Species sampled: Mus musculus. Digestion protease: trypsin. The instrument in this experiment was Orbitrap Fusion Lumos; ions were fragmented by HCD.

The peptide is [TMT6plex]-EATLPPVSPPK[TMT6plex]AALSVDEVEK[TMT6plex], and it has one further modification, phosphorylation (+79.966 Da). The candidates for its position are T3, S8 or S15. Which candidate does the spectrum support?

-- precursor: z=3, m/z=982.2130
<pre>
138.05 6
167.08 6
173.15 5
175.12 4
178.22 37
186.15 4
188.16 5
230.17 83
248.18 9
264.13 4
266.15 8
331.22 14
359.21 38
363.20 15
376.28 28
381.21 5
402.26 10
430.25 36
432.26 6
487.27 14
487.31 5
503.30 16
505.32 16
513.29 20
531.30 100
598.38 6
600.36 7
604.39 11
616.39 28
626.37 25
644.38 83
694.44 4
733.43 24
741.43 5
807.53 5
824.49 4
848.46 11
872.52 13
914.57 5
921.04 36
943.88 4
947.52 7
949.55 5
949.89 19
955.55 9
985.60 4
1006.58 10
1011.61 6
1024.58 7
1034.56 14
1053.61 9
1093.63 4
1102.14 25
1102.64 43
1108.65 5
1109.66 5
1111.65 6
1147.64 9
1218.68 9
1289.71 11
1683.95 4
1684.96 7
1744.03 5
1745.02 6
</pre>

The answer is S8, corresponding to [TMT6plex]-EATLPPVS[Phospho]PPK[TMT6plex]AALSVDEVEK[TMT6plex]. b3+ at 531.30, b4+ at 644.38 and b5+ at 741.43: consistent with S8, not with T3. For y12++ at 872.52, y13++ at 921.04 and y7+ at 1034.56, S8 gives a match and placement on S15 gives none.

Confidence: 0.99
Ion assignments:
230.17 cleaved tag
331.22 a1+
359.21 b1+
376.28 y1+
402.26 a2+
430.25 b2+
487.31 y2-H2O+
503.30 a3+
505.32 y2+
513.29 b3-H2O+
531.30 b3+
604.39 y3+
616.39 a4+
626.37 b4-H2O+
644.38 b4+
694.44 internal PPK[TMT6plex]AA
733.43 y4+
741.43 b5+
807.53 internal PPK[TMT6plex]AAL
848.46 y5+
872.52 y12++
921.04 y13++
947.52 y6+
949.55 parent-H3PO4+++
955.55 y14-H3PO4++
1006.58 b8-H3PO4+
1034.56 y7+
1053.61 y16-H3PO4++
1102.14 y17-H3PO4++
1102.64 y17-H3PO4++ isotope
1147.64 y8+
1218.68 y9+
1289.71 y10+
1744.03 y12+
1745.02 y12+ isotope